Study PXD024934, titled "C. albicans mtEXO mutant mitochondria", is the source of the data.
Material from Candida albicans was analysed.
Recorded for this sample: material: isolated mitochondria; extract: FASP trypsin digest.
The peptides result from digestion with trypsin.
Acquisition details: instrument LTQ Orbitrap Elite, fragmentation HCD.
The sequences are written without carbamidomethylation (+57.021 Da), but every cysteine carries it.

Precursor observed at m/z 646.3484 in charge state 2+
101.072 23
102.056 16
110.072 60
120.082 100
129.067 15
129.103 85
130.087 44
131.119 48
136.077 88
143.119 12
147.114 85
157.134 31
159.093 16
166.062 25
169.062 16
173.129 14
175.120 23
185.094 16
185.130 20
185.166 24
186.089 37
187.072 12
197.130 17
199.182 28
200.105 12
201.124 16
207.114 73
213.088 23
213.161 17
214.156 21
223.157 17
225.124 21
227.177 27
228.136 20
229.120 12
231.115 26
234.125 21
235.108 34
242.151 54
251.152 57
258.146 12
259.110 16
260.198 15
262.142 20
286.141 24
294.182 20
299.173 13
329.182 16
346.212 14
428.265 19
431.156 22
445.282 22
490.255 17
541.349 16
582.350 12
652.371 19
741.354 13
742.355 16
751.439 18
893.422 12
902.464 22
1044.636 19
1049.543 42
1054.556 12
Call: GQLYNLIIDDK
Probability: 0.75
Other possibilities: IQFGGDEVVQAK with an M+1 precursor, probability 0.10
Another sequence also explains some of the peaks.
Neutral mass: 1290.682 Da
Peak assignments (top candidate): Imm-Q at 101.072 | y1-H2O at 129.103 | y1-NH3 at 130.087 | Imm-Y at 136.077 | y1 at 147.114 | b2-NH3 at 169.062 | b2 at 186.089 | y2 at 262.142 | b3 at 299.173 | y4 at 490.255